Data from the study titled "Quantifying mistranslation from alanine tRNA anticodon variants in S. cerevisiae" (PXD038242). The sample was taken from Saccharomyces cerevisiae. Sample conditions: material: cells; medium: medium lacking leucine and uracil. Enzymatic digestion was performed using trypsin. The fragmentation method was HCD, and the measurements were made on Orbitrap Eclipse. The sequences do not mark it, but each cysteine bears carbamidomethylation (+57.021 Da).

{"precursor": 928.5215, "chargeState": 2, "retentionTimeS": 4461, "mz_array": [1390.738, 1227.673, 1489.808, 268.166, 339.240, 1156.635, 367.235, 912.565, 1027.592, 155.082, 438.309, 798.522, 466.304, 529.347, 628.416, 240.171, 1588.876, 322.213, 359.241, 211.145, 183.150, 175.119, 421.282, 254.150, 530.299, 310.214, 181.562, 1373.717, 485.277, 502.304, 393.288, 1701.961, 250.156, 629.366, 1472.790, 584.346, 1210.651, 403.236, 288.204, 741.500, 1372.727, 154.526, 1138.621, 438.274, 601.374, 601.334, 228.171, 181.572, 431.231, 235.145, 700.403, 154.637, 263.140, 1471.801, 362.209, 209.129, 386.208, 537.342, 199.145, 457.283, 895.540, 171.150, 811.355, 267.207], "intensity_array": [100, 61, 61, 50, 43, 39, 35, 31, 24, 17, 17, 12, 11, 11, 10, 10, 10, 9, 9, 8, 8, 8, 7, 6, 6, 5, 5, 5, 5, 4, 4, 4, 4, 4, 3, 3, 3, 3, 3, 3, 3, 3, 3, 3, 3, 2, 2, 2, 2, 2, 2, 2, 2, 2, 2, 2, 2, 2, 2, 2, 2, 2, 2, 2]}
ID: GPLVVYAEDNGIVK(ac)ALR - secure, 99%
Mods: acetylation on K14
Backbone bonds with an ion: 15 of 16
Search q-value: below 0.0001
Measured neutral mass: 1855.028 Da
Assigned peaks: b2 (155.082); int VV-CO (171.150); y1 (175.119); int PL-CO (183.150); int VV (199.145); int PL (211.145); int VY-CO (235.145); a3 (240.171); b3-H2O (250.156); int VY (263.140); b3 (268.166); y2 (288.204); int PLV (310.214); a4 (339.240); y3 (359.241); int VVY (362.209); b4 (367.235); a5 (438.309); b5 (466.304); y4 (529.347); a6 (601.374); y5 (628.416); b6 (629.366); b7 (700.403); y6 (741.500); y7 (798.522); y8-NH3 (895.540); y8 (912.565); y9 (1027.592); y10-H2O (1138.621); y10 (1156.635); y11-NH3 (1210.651); y11 (1227.673); y12-H2O (1372.727); y12-NH3 (1373.717); y12 (1390.738); y13-H2O (1471.801); y13-NH3 (1472.790); y13 (1489.808); y14 (1588.876); y15 (1701.961)